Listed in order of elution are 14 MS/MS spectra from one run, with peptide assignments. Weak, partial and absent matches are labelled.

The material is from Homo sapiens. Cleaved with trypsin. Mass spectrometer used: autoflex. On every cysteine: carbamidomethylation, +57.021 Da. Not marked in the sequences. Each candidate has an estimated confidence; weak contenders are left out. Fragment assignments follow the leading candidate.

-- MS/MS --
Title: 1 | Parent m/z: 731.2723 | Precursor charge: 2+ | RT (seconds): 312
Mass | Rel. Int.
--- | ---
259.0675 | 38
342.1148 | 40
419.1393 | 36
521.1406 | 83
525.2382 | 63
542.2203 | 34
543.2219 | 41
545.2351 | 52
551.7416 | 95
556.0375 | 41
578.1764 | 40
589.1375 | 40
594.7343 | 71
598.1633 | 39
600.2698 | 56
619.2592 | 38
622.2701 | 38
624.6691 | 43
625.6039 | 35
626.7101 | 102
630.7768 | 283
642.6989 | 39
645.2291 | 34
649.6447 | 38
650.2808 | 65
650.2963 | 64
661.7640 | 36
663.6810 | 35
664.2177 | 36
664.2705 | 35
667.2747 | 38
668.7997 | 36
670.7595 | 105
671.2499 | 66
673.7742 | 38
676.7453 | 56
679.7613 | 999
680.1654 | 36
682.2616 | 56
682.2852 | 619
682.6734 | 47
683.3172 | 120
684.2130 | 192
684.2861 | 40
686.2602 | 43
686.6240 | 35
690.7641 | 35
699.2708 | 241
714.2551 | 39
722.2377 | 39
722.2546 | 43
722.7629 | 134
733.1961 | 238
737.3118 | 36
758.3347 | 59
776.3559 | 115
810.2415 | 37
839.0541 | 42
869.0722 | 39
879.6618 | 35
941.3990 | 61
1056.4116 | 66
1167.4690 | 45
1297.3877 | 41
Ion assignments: {"y8": 941.40, "y9": 1056.41, "b5": 578.18, "y6-H2O": 737.31, "y10-H2O": 1167.47, "parent-H3PO4^2": 682.29, "parent-NH3^2": 722.76}
Top candidate: M(+15.99)EEDGEEKS(+79.97)PSK (doubtful, 35%); M(+15.99)EEDGEEKSPS(+79.97)K (doubtful, 10%)
The site of the modification is ambiguous.
Neutral mass: 1460.530 Da

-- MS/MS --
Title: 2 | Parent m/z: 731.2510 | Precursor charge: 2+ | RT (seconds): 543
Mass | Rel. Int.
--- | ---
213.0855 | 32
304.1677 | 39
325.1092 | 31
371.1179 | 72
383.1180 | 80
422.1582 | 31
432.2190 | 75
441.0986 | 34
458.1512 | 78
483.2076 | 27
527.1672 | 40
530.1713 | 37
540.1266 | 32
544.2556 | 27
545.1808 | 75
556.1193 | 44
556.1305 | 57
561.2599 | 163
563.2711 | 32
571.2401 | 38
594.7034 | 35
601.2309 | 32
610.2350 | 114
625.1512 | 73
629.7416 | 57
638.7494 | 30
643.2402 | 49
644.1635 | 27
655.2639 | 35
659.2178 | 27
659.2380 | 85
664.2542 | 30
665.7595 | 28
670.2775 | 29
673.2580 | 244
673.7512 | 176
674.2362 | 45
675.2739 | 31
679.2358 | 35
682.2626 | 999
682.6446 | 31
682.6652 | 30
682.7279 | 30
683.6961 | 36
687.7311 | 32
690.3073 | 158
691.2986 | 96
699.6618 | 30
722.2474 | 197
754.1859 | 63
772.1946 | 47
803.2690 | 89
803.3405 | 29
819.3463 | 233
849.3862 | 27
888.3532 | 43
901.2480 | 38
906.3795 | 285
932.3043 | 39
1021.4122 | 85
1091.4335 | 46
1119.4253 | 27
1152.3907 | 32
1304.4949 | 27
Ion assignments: {"y3": 432.22, "y4": 561.26, "y5": 690.31, "y6": 819.35, "y7": 906.38, "y8": 1021.41, "y9^2": 594.70, "y10^2": 659.22, "y11^2": 687.73, "b4": 441.10, "b5": 556.13, "b7": 772.19, "b8": 901.25, "y7-H2O": 888.35, "y10-H3PO4^2": 610.24, "y11-H3PO4^2": 638.75, "y11-NH3^2": 679.24, "b5-H3PO4": 458.15, "b6-H3PO4": 545.18, "b6-H2O": 625.15, "b7-H3PO4": 674.24, "b7-H2O": 754.19, "b8-H3PO4": 803.27, "b9-H3PO4": 932.30, "parent-H3PO4^2": 682.26, "parent-H2O^2": 722.25}
Top candidate: SGES(+79.97)DSEEEQER (confident, 99%)
Chemical formula: C51H81N16O32P | Precursor mass error: -4.5 ppm | Share of listed intensity explained: 63% | Neutral mass: 1460.487 Da | Peptide ends: one end was not made by the enzyme

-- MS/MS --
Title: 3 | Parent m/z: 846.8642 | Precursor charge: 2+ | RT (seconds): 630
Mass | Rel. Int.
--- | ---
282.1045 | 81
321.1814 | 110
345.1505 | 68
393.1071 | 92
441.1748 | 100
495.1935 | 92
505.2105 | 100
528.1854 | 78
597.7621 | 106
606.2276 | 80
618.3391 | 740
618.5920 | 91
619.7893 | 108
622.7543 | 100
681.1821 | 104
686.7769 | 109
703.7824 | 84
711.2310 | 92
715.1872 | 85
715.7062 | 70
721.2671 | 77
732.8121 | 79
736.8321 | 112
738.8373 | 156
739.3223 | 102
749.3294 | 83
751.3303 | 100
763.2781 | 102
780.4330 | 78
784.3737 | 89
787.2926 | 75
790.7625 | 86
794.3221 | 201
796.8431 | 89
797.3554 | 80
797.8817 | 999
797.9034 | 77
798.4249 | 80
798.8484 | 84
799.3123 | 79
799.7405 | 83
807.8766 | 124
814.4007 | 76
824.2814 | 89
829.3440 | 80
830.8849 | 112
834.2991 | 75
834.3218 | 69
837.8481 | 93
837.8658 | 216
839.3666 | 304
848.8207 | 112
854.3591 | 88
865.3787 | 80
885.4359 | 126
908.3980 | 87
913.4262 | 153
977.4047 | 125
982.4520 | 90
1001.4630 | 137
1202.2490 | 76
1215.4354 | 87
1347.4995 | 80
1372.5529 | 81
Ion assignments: {"y3": 321.18, "y6": 618.34, "y8": 913.43, "y14^2": 738.84, "b6": 606.23, "b9": 908.40, "b13": 1372.55, "b13^2": 686.78, "y9-H2O": 982.45, "b8-NH3": 763.28, "b10-H3PO4": 977.40, "parent-H3PO4^2": 797.88, "parent-H2O^2": 837.87}
Top candidate: SESSSQSSKS(+79.97)PSLSSK (tentative, 50%)
Neutral mass: 1691.714 Da

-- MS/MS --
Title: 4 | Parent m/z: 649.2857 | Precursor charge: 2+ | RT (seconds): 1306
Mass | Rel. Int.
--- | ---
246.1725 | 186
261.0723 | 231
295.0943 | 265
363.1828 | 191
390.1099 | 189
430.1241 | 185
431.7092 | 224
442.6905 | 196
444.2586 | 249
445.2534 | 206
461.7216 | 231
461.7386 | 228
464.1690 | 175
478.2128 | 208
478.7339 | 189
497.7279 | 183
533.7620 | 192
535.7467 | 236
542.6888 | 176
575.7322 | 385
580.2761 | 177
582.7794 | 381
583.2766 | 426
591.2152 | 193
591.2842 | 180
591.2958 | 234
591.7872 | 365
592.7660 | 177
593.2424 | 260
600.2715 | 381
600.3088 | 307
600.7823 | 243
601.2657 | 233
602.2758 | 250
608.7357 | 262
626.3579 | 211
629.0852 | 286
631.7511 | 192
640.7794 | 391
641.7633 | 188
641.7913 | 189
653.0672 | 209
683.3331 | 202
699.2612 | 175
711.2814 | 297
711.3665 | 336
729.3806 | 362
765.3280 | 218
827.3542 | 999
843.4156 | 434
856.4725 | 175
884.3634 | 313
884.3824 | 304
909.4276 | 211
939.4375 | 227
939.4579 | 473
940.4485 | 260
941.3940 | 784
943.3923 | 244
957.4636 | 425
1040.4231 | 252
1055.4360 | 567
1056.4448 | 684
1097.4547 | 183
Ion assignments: {"y3": 363.18, "y7": 827.35, "y8": 884.38, "y8^2": 442.69, "y9": 941.39, "y10": 1055.44, "y7-H3PO4": 729.38, "y9-H3PO4": 843.42, "y10-H3PO4": 957.46, "parent-NH3^2": 640.78, "y10 iso1": 1056.44}
Top candidate: LENGGPSS(+79.97)LESK (tentative, 40%); LENGGPSSLES(+79.97)K (doubtful, 30%); LENGGPS(+79.97)SLESK (doubtful, 20%)
The site of the modification is ambiguous.
Neutral mass: 1296.557 Da

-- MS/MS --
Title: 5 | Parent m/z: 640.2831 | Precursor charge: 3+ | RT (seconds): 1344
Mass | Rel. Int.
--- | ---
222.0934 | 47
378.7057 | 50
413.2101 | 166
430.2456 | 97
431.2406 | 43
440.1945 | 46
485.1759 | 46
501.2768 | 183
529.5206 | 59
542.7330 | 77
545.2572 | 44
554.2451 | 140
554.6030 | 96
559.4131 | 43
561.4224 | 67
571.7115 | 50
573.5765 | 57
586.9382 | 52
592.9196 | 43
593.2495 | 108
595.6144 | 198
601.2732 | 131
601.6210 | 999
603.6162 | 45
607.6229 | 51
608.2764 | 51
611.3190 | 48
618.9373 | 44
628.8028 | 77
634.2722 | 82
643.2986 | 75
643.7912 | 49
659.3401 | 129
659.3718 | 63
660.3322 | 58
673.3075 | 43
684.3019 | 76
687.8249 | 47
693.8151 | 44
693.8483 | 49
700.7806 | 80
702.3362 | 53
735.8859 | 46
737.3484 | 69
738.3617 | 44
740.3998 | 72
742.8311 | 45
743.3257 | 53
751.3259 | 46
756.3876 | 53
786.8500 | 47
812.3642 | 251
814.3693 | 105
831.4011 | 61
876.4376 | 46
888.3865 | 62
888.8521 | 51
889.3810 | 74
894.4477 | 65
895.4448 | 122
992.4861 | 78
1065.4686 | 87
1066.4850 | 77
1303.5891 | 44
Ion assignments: {"y4": 430.25, "y5": 501.28, "y7": 659.34, "y8": 756.39, "y8^2": 378.71, "y11^2": 554.25, "y15^2": 751.33, "b6": 684.30, "b8": 812.36, "y4-NH3": 413.21, "y15-H3PO4^2": 702.34, "b11-H3PO4": 1065.47, "b14-H2O^2": 700.78, "parent-H3PO4^3": 607.62, "parent-H2O^3": 634.27}
Top candidate: AAFQEHGAPSS(+79.97)PGTAPASR (leaning, 65%); AAFQEHGAPS(+79.97)SPGTAPASR (doubtful, 25%)
The site of the modification is ambiguous.
Neutral mass: 1917.827 Da

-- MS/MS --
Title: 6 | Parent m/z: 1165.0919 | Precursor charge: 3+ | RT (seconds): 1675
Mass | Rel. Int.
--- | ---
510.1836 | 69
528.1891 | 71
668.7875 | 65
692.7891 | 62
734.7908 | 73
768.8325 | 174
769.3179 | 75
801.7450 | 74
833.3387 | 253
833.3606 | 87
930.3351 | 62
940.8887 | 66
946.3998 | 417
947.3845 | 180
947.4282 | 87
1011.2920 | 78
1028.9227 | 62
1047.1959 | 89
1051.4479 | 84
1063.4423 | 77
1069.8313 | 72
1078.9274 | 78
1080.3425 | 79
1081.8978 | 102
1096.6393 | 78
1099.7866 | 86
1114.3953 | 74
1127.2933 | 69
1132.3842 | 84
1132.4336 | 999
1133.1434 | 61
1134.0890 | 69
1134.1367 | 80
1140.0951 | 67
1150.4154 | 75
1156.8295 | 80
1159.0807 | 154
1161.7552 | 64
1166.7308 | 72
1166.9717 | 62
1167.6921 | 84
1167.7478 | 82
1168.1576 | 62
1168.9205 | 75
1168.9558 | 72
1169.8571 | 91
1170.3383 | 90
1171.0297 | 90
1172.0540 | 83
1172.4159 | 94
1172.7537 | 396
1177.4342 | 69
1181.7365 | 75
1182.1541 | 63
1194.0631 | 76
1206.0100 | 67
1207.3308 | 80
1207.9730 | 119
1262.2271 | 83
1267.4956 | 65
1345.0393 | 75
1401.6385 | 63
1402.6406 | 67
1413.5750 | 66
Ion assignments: nothing assigned
Top candidate: no reliable match
Neutral mass: 3492.254 Da

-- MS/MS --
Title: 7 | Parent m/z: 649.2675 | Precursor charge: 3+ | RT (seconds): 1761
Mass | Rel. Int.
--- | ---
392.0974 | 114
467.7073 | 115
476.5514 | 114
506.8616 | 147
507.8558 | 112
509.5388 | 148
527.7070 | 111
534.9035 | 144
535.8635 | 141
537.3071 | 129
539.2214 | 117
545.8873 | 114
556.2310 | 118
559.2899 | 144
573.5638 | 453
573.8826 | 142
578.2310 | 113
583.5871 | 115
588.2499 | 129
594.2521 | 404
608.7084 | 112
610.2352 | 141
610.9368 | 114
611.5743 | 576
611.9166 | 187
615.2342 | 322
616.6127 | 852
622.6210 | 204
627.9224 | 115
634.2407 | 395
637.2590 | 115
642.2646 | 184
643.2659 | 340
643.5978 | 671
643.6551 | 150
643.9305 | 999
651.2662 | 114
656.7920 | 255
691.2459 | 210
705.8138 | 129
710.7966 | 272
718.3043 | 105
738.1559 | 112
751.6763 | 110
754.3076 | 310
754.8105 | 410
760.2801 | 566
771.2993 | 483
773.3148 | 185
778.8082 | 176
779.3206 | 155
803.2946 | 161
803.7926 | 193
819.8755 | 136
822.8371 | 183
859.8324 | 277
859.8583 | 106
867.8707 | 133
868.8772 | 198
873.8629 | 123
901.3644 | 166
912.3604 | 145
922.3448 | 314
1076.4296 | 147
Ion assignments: {"y5": 634.24, "y6": 771.30, "y11^2": 691.25, "y13^2": 803.29, "y13^3": 535.86, "y14^2": 859.83, "y15^3": 611.57, "b9": 1076.43, "b10^2": 588.25, "b11^2": 656.79, "b13^2": 778.81, "y11-H3PO4^2": 642.26, "y12-H3PO4^2": 710.80, "y13-H3PO4^2": 754.31, "y15-H3PO4^2": 867.87, "parent-H3PO4^3": 616.61, "parent-H2O^3": 643.27, "parent-NH3^3": 643.60, "parent-NH3^3 iso1": 643.93, "y13-H3PO4^2 iso1": 754.81, "y13^2 iso1": 803.79}
Top candidate: LNLSHS(+79.97)ETNVHDESHF (leaning, 80%); LNLSHSET(+79.97)NVHDESHF (doubtful, 15%)
The site of the modification is ambiguous.
Neutral mass: 1944.781 Da

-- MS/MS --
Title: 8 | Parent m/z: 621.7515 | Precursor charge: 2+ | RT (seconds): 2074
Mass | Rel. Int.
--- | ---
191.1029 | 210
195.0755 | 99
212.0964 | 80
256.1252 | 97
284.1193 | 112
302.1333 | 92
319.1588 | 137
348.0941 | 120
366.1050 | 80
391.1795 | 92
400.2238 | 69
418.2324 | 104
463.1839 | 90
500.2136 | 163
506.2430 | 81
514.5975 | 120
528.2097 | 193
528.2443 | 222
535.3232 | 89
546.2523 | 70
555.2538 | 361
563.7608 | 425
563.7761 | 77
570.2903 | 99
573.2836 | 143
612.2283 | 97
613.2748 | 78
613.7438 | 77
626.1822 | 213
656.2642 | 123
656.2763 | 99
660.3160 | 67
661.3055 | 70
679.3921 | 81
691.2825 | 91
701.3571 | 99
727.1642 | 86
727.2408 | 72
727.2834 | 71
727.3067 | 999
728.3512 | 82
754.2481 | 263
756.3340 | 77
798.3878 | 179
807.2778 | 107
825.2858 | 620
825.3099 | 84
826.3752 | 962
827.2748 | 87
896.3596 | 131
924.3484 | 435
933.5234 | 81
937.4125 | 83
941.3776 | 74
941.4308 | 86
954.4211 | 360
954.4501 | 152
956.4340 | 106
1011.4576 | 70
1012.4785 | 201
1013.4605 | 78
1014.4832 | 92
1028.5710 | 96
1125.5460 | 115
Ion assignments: {"y2": 191.10, "y3": 319.16, "y4": 418.23, "b3": 366.11, "b5": 626.18, "b6": 754.25, "b7": 825.29, "b8": 924.35, "y3-NH3": 302.13, "y4-H2O": 400.22, "y7-H2O": 728.35, "b3-H2O": 348.09, "b5-H3PO4": 528.21, "b6-H3PO4": 656.28, "b7-H3PO4": 727.31, "b7-H2O": 807.28, "b8-H3PO4": 826.38, "b9-H3PO4": 954.42, "a8": 896.36}
Top candidate: S(+79.97)PTMEQAVQTA (fairly confident, 95%)
Chemical formula: C47H80N13O22PS | Precursor mass error: -9.2 ppm | Share of listed intensity explained: 51% | Neutral mass: 1241.488 Da | Peptide ends: one end was not made by the enzyme

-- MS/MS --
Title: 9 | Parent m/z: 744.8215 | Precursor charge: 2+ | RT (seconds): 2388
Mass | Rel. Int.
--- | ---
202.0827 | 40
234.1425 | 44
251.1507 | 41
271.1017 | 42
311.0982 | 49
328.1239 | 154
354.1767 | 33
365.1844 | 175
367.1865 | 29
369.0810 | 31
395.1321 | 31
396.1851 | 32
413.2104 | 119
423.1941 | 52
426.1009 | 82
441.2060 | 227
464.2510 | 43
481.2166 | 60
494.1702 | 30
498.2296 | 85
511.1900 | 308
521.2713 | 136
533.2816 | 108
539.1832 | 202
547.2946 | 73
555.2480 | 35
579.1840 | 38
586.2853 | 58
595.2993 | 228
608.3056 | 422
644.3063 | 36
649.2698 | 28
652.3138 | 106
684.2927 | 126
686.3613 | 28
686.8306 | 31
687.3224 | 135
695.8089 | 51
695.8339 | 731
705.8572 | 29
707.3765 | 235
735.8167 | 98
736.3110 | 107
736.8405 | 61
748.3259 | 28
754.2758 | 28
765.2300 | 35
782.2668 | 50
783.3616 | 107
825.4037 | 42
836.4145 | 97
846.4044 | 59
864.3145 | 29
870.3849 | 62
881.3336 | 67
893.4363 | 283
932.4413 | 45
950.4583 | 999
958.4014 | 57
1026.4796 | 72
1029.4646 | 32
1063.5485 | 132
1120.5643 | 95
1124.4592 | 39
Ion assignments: {"y2": 234.14, "y3": 365.18, "y4": 464.25, "y5": 521.27, "y6": 608.31, "y7": 707.38, "y8": 836.41, "y9": 893.44, "y10": 950.46, "y11": 1063.55, "y12": 1120.56, "b2": 202.08, "b3": 369.08, "b4": 426.10, "b5": 539.18, "b8": 782.27, "b9": 881.33, "b12": 1124.46, "y10-H2O": 932.44, "y13-H3PO4^2": 595.30, "y14-H3PO4^2": 652.31, "b3-H3PO4": 271.10, "b4-H3PO4": 328.12, "b5-H3PO4": 441.21, "b6-H3PO4": 498.23, "b6-NH3": 579.18, "b7-H3PO4": 555.25, "b8-H3PO4": 684.29, "b8-NH3": 765.23, "b9-H3PO4": 783.36, "b9-NH3": 864.31, "b10-H3PO4": 870.38, "b12-H3PO4": 1026.48, "a5": 511.19, "a8": 754.28, "parent-H3PO4^2": 695.83, "parent-H2O^2": 735.82, "parent-NH3^2": 736.31, "internal-S(+79.97)GLG": 395.13}
Top candidate: SNS(+79.97)GLGGEVSGVMSK (fairly confident, 90%); S(+79.97)NSGLGGEVSGVMSK (doubtful, 5%)
The site of the modification is ambiguous.
Chemical formula: C56H98N17O26PS | Precursor mass error: -2.9 ppm | Share of listed intensity explained: 82% | Neutral mass: 1487.628 Da

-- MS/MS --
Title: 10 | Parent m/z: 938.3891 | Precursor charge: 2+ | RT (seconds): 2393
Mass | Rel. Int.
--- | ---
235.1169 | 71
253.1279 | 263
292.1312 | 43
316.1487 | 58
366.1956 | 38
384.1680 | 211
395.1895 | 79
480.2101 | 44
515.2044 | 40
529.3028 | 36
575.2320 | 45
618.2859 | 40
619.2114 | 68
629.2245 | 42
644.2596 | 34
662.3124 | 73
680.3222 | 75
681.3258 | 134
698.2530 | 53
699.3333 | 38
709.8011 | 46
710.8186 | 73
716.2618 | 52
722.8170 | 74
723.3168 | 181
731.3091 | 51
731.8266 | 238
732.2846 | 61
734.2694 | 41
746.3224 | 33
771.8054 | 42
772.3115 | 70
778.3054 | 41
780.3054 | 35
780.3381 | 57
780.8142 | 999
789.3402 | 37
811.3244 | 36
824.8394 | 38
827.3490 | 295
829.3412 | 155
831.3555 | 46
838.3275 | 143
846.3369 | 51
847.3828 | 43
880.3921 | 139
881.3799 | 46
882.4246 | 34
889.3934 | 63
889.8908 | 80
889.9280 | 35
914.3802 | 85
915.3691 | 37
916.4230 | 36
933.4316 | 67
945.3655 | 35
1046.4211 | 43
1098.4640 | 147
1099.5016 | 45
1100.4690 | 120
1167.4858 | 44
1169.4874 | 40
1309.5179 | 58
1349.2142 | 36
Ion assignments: {"y2": 253.13, "y3": 384.17, "y4": 515.20, "y7": 827.35, "y8": 914.38, "y10": 1098.46, "y13^2": 732.28, "y14^2": 780.81, "y15^2": 838.33, "b3": 316.15, "b7": 778.31, "y2-H2O": 235.12, "y11-H3PO4": 1167.49, "y14-H3PO4^2": 731.83, "y14-H2O^2": 771.81, "y15-H3PO4^2": 789.34, "b4-H2O": 395.19, "b7-H3PO4": 680.32, "parent-H3PO4^2": 889.39, "internal-PSQMM": 575.23, "y14-H2O^2 iso1": 772.31, "parent-H3PO4^2 iso1": 889.89}
Top candidate: LSDPPTS(+79.97)PSSPSQMMPH (fairly confident, 95%)
Chemical formula: C75H119N20O30PS2 | Precursor mass error: +3.0 ppm | Share of listed intensity explained: 57% | Neutral mass: 1874.764 Da | Peptide ends: one end was not made by the enzyme

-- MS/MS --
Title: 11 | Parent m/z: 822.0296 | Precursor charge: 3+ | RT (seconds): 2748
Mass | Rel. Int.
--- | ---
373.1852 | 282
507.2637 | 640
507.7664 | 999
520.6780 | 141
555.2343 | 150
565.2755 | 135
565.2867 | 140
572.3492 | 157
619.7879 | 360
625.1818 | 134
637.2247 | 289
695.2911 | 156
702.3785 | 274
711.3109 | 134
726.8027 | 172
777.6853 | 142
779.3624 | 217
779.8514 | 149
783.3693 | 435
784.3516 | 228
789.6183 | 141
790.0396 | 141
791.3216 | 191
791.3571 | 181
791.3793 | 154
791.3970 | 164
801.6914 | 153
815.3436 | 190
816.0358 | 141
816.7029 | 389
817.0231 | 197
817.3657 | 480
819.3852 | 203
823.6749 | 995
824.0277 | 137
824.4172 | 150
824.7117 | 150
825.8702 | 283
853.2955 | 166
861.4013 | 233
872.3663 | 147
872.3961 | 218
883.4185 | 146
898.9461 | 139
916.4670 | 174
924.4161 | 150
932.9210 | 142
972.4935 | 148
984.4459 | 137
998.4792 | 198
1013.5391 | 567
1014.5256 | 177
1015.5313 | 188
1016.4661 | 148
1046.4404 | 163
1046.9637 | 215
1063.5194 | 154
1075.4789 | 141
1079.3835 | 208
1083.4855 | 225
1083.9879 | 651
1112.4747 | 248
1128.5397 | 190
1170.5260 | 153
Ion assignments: nothing assigned
Top candidate: no confident match
Neutral mass: 2463.067 Da

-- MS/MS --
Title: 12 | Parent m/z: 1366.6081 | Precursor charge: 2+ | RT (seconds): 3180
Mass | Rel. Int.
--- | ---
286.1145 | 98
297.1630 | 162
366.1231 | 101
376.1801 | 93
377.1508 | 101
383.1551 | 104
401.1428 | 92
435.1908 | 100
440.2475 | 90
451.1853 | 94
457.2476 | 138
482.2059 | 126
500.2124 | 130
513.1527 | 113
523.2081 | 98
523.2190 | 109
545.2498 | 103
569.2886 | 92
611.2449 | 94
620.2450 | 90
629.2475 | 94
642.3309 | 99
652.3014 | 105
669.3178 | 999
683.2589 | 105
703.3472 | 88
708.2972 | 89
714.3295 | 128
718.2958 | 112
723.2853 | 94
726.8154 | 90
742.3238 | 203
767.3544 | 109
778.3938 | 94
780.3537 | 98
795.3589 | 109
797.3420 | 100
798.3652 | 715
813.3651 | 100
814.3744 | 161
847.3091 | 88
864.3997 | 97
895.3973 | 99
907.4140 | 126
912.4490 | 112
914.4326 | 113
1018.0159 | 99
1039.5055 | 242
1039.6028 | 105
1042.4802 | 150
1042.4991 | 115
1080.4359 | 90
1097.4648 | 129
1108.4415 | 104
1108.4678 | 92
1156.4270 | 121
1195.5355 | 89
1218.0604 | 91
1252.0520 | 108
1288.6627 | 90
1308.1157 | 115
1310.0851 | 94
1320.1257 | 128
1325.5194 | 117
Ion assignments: {"y3": 457.25, "y5": 669.32, "y6": 798.37, "y8": 1039.51, "y23^2": 1310.09, "b8": 742.32, "b9": 813.37, "b10": 914.43, "b11": 1042.48, "y5-NH3": 652.30, "y6-H2O": 780.35, "b9-H2O": 795.36, "internal-PDYF": 523.22}
Top candidate: IEGGN(+0.98)GNVATQQNS(+79.97)LEQLEPDYFK (leaning, 75%); IEGGNGN(+0.98)VATQQNS(+79.97)LEQLEPDYFK (doubtful, 10%)
Neutral mass: 2731.202 Da

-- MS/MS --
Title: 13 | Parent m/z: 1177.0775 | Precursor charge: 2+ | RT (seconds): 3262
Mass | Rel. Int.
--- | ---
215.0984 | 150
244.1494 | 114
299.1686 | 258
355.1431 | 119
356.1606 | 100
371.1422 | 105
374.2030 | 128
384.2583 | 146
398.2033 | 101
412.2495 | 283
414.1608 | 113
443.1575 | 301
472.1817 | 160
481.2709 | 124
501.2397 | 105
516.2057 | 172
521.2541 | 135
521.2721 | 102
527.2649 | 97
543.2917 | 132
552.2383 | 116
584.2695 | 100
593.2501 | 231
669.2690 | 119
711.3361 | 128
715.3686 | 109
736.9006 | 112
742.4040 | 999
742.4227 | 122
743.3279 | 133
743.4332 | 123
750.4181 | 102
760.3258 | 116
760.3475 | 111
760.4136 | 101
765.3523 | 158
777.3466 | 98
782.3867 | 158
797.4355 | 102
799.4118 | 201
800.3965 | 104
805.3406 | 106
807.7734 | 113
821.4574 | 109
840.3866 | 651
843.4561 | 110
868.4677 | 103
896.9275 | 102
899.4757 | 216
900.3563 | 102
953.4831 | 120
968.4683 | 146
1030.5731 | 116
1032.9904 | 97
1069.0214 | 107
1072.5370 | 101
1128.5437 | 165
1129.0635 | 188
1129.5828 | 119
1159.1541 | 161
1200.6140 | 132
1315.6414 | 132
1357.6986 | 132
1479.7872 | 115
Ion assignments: {"y4": 472.18, "y7": 743.33, "y8": 840.39, "y9": 953.48, "b3": 299.17, "b4": 412.25, "b5": 543.29, "b7": 799.41, "y4-H3PO4": 374.20, "y8-H3PO4": 742.40, "y15-H3PO4": 1357.70, "y18-H2O^2": 896.93, "b7-NH3": 782.39, "a4": 384.26}
Top candidate: AVQLMQQVASN(+0.98)GATLPSALS(+79.97)ASK (leaning, 70%); AVQLMQQVASNGATLPSALSAS(+79.97)K as its M+1 isotope (doubtful, 10%); AVQLMQQVASNGATLPSALS(+79.97)ASK as its M+1 isotope (doubtful, 5%)
Neutral mass: 2352.140 Da

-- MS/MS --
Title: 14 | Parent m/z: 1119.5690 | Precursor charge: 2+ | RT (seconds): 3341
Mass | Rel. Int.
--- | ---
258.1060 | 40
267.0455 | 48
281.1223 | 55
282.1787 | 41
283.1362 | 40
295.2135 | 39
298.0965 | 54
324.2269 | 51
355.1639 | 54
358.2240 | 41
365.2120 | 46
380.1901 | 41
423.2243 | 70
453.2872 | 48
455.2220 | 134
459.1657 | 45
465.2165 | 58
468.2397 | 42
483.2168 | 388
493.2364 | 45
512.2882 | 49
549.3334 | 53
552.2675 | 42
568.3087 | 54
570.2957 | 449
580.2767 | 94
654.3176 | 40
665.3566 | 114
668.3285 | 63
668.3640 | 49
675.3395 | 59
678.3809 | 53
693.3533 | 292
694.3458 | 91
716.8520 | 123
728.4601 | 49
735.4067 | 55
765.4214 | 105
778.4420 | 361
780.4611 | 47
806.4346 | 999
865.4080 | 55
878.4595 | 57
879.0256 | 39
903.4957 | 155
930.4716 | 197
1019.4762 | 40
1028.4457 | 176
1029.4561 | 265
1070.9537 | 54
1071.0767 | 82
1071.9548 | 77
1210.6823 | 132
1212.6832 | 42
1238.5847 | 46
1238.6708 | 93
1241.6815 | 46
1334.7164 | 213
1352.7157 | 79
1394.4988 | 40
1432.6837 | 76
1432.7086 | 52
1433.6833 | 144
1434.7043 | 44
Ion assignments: {"y6": 570.30, "y10": 1028.45, "y12": 1238.58, "y13^2": 668.33, "y14": 1432.71, "y14^2": 716.85, "y17^2": 878.46, "b4": 355.16, "b6": 483.22, "b7": 580.28, "b8": 693.35, "b9": 806.43, "b10": 903.50, "b13": 1210.68, "y10-H3PO4": 930.47, "y14-H3PO4": 1334.72, "b6-H2O": 465.22, "b8-H2O": 675.34, "a6": 455.22, "a8": 665.36, "a9": 778.44, "internal-GAE": 258.11, "internal-APL": 282.18, "internal-PLL": 324.23, "internal-PPPS(+79.97)": 459.17}
Top candidate: PGAEGAPLLPPPLPPPS(+79.97)PPGSGR (fairly confident, 90%)
Chemical formula: C99H157N26O31P | Precursor mass error: -0.5 ppm | Share of listed intensity explained: 64% | Neutral mass: 2237.123 Da